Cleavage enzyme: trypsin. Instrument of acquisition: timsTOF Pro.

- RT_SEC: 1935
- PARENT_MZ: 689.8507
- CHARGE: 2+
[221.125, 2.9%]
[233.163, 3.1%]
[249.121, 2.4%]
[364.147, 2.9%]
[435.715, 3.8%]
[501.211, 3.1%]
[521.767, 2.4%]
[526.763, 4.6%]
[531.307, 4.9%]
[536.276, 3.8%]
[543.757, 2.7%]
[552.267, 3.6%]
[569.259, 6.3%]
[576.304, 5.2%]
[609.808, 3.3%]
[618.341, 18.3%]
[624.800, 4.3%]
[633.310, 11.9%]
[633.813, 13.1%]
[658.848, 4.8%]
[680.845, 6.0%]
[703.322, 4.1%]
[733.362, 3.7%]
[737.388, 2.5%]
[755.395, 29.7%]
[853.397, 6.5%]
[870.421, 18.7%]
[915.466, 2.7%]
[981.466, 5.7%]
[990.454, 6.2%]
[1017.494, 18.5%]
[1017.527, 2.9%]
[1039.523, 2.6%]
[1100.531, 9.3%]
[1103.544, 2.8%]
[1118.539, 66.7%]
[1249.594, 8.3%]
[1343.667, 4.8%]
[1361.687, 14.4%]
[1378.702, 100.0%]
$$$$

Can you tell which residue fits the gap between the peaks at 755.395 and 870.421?
The gap amounts to 115.026; the matching residue is aspartate (D) at residue mass 115.027.

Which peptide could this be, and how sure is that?
IFTFDHSMRPK
Estimated probability: 99%

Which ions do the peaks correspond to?
  1378.702 precursor+
  1118.539 y9+
  755.395 y6+
  870.421 y7+
  1017.494 y8+
  618.341 y5+
  633.813 y10++ iso1
  633.310 y10++
  1100.531 y9-H2O+
  853.397 y7-NH3+
  680.845 precursor-H2O++
  531.307 y4+
  624.800 y10-NH3++
  435.715 y7++
  233.163 a2+
  501.211 internal-TFDH
  737.388 y6-H2O+
  249.121 internal-FT